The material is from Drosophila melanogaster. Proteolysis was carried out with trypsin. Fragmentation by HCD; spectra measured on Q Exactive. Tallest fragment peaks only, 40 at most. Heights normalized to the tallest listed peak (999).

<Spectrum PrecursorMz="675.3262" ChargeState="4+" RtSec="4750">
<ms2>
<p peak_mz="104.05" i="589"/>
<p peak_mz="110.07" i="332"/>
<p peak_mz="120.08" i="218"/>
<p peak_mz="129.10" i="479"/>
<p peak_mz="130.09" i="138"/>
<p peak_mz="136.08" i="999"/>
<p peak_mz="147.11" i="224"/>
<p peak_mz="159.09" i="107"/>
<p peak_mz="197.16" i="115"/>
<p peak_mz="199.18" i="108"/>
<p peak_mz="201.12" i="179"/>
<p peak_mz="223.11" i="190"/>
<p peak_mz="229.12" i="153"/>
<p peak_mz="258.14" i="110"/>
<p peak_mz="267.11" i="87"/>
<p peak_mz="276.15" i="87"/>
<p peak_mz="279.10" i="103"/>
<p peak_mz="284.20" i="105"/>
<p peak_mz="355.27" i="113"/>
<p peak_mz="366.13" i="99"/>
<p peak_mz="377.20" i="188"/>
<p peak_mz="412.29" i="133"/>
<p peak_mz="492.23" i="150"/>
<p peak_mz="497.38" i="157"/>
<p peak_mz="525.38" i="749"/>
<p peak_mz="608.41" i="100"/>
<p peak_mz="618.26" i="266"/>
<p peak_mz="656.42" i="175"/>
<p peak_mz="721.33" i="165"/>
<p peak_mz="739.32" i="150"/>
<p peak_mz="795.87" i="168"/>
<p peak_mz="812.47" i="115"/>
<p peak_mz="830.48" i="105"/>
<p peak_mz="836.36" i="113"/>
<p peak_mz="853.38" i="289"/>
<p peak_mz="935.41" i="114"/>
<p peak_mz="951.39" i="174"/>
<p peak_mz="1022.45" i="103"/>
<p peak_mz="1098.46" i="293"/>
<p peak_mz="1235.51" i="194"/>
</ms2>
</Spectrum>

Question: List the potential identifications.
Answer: KLIGIMSSYDLLEHFDDTQDTEK
Confidence in the match: almost certain

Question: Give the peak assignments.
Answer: 104.05 -> Imm-M, 110.07 -> Imm-H, 120.08 -> Imm-F, 129.10 -> y1-H2O, 130.09 -> y1-NH3, 136.08 -> Imm-Y, 147.11 -> y1, 201.12 -> internal DL-CO, 229.12 -> internal DL, 258.14 -> y2-H2O, 267.11 -> internal EH, 276.15 -> y2, 279.10 -> internal YD, 284.20 -> internal LIG, 355.27 -> b3, 366.13 -> internal SYD, 377.20 -> y3, 412.29 -> b4, 492.23 -> y4, 497.38 -> a5, 525.38 -> b5, 618.26 -> y10²⁺, 656.42 -> b6, 721.33 -> y6, 739.32 -> y12²⁺, 795.87 -> y13²⁺, 812.47 -> b8-H2O, 830.48 -> b8, 836.36 -> y7, 853.38 -> y14²⁺, 951.39 -> y8, 1098.46 -> y9, 1235.51 -> y10

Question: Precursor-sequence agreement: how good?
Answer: Using the theoretical m/z of 675.3284, one obtains an error of -3.2 ppm.

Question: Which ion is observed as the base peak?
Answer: Peak at m/z 136.08, assigned Imm-Y: the immonium ion of tyrosine.

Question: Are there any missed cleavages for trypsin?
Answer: The missed-cleavage count is 1, with no cut after K1.